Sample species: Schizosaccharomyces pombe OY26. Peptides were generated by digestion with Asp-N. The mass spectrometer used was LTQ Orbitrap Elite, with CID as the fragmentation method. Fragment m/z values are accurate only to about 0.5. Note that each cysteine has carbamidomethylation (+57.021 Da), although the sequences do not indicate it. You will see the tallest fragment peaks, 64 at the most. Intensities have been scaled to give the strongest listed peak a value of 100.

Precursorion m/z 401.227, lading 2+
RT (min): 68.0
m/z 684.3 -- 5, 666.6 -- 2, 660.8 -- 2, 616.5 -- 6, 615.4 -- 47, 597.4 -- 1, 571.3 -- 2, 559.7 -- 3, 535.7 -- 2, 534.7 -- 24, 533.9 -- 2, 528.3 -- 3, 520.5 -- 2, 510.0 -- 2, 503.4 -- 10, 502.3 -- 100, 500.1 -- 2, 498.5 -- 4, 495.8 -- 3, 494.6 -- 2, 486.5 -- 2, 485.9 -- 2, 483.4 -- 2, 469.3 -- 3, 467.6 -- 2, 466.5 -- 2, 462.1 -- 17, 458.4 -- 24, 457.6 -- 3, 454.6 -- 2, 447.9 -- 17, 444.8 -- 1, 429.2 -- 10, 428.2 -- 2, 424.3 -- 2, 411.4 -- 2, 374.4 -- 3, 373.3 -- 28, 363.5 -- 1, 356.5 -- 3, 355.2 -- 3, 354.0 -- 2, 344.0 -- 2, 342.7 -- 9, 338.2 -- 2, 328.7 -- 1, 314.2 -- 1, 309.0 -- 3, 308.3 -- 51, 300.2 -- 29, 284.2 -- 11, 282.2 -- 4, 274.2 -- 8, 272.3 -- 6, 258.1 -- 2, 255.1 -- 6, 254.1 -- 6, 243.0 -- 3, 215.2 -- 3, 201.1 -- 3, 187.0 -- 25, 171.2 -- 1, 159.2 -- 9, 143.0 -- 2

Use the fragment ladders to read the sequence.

Precursor m/z = 401.227, charge = 2+, neutral mass = 800.439 Da.

In the y series, reading runs from the C-terminus and begins at water plus a proton (19.018):
y2 274.2: +255.2 = tentatively R + V, order unknown
y3 373.3: +99.1 = V
y4 502.3: +129.0 = E
y5 615.4: +113.1 = L/I
Remaining mass between the last y ion and MH+: 186.0 = tentatively W, or A + D, or E + G, or S + V, order unknown

Series: b; read from: N-terminus; start: a proton (1.007):
b? 187.0: +186.0 = tentatively W, or A + D, or E + G, or S + V, order unknown
b? 300.2: +113.2 = L/I
b? 429.2: +129.0 = E
b? 528.3: +99.1 = V
b? 684.3: +156.0 = R
From: last b ion; to: whole peptide (MH+ - H2O); difference: 99.1 = V

Combined: <gap 186.0>LEVRV. These steps give only the mass of each gap. Leu and Ile weigh the same, so both are written L.

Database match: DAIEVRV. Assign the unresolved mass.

186.0 Da is DA, whose residues add up to 186.064.
Whole peptide: calculated 800.439 Da, measured 800.439.

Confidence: confident
Fragment ions:
  274.2 y2 +RV
  373.3 y3 +V
  502.3 y4 +E
  615.4 y5 +I
  308.3 y5^2
  187.0 b2 +DA
  300.2 b3 +I
  429.2 b4 +E
  528.3 b5 +V
  684.3 b6 +R
  342.7 b6^2
  355.2 y3-H2O
  282.2 b3-H2O
  159.2 a2
  272.3 a3
  374.4 y3 M+1
  503.4 y4 M+1
  616.5 y5 M+1